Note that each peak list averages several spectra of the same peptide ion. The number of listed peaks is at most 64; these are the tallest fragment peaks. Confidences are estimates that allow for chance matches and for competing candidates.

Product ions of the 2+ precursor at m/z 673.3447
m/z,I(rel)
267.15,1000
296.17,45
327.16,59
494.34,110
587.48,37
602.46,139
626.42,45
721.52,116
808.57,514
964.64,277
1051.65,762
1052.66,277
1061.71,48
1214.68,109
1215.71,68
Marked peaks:
* 267.15 = a2
* 1051.65 = y10
* 808.57 = y7
* 1052.66 = y10 M+1
* 964.64 = y9
* 721.52 = y6
* 494.34 = y4
* 1214.68 = y11
* 1215.71 = y11 M+1
Ranked matches: {"MYSGVSLNSFLK": "99%"}
Mods: none
Calculated monoisotopic mass: 1344.6748 Da
Cleavages seen: 6 of 11

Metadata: Organism(s): Zea mays. Fragmentation type: HCD. Fragment m/z values are accurate only to about 0.5.